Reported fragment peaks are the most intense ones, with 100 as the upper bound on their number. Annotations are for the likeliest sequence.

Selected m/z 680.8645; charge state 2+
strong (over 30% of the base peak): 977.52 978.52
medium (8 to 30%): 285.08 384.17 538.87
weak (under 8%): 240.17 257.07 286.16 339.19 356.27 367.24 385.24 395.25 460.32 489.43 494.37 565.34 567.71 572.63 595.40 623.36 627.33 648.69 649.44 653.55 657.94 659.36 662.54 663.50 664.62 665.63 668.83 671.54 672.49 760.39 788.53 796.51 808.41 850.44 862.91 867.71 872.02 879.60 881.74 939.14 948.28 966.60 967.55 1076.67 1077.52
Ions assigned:
395.25 → y3 +GYR
977.52 → y9
489.43 → y9^2+
1076.67 → y10 +V
538.87 → y10^2+
285.08 → b3 +GNI
384.17 → b4 +V
966.60 → b10
257.07 → a3
356.27 → a4
385.24 → b4 iso1
967.55 → b10 iso1
978.52 → y9 iso1
1077.52 → y10 iso1
Best hit: GNIVPSDIAVGYR
Confidence in the match: almost certain
PTMs: none; Formula: C60H97N17O19; Monoisotopic mass: 1359.7147 Da; Precursor mass error: -0.2 ppm; Bonds covered: 3 of 12; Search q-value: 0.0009; Protein's organism: Clostridioides difficile; Observed mass: 1359.714 Da

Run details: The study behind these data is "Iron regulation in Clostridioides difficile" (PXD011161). The sample material stems from Clostridioides difficile 050-P50-2011. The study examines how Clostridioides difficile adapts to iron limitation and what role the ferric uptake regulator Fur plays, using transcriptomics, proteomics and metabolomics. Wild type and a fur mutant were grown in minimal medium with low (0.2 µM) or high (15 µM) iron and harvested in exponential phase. Sample details: material: cells (cytoplasmic proteome); genotype: wild type; treatment: high iron; dose: 15 µM iron; time: exponential growth phase; medium: Clostridium difficile minimal medium (CDMM). Peptides were produced with trypsin as the protease. The instrument was LTQ Orbitrap Elite, and the fragmentation method was CID. Fragments were measured at unit resolution, so match them within 0.5 m/z.